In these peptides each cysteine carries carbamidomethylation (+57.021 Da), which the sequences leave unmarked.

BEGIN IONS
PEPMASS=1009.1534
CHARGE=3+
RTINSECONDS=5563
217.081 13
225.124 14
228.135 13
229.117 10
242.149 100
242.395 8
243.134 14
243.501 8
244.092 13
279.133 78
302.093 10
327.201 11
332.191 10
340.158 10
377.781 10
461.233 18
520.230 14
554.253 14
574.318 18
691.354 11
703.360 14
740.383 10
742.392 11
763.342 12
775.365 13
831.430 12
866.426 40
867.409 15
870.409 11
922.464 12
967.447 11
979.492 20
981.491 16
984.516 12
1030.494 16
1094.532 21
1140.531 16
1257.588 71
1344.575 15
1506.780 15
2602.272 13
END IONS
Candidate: LQVDFDKYMSELDAIYDLYELENAK [good]
Modified residues: none; Calculated mass: 3024.4314 Da; Matched intensity: 52%; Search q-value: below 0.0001; Organism: Phaeodactylum tricornutum
Assignments: 217.081 is int SE; 225.124 is b2-NH3; 228.135 is int QV; 229.117 is int LD; 242.149 is b2; 243.134 is int EL; 244.092 is int EN; 332.191 is y3; 461.233 is y4; 574.318 is y5; 703.360 is y6; 866.426 is y7; 979.492 is y8; 1094.532 is y9; 1140.531 is b9; 1257.588 is y10

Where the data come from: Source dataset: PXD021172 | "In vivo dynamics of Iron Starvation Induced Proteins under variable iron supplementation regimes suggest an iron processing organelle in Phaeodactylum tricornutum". In terms of species, the sample is from Phaeodactylum tricornutum. Experimental condition: material: cells. Cleavage enzyme: trypsin. Tandem mass spectra were obtained on Q Exactive Plus.